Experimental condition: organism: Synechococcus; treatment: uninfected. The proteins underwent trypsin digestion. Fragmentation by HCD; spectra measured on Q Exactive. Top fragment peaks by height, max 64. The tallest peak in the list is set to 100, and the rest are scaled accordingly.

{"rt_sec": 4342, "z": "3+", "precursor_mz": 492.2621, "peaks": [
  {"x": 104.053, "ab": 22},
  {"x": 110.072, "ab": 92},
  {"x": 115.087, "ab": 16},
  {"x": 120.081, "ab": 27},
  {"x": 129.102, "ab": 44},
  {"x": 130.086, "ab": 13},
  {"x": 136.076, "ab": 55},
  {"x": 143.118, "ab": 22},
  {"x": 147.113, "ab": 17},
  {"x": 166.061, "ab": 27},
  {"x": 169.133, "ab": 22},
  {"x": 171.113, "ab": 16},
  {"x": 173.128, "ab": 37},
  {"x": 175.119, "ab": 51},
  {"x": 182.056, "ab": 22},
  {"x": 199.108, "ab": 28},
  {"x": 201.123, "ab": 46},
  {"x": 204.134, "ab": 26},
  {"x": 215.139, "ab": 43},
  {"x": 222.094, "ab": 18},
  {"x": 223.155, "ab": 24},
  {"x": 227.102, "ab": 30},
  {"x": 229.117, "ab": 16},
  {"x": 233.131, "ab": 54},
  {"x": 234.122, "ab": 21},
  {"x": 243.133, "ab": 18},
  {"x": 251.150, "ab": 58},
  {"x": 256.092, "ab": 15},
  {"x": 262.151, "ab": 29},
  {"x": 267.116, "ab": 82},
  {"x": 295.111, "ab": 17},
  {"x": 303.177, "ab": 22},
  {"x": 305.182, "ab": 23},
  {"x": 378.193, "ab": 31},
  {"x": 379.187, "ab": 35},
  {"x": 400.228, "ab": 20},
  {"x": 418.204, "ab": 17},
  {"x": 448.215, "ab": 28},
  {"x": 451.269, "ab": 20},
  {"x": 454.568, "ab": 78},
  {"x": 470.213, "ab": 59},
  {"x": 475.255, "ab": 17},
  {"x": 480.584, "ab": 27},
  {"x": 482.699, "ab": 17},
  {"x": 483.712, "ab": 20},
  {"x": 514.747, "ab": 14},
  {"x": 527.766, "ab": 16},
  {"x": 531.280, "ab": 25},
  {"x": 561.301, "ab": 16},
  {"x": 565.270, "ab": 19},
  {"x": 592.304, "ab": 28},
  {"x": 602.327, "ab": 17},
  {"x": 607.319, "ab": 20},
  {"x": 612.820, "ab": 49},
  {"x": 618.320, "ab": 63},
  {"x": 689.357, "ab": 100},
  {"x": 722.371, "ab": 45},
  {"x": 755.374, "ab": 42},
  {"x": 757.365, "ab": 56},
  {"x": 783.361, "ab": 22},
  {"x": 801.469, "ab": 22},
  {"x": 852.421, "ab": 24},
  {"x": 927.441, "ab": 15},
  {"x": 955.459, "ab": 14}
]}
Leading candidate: LHGLVAEHGIGESR (firm)
Modified residues: none
Molecular formula: C63H103N21O20
Theoretical neutral mass: 1473.7688 Da
Share of listed intensity explained: 30%
Bonds covered: 10 of 13
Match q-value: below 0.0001
Order not fixed by the main ion series: G3-L4, A6-E7, G11-E12
Marked peaks:
- 110.072: Imm-H
- 175.119: y(1)
- 223.155: a(2)
- 251.150: b(2)
- 262.151: y(2)
- 378.193: y(7)²⁺
- 448.215: y(4)
- 454.568: y(13)³⁺
- 527.766: y(10)²⁺
- 561.301: y(5)
- 607.319: b(12)²⁺
- 612.820: y(12)²⁺
- 618.320: y(6)
- 755.374: y(7)
- 955.459: y(9)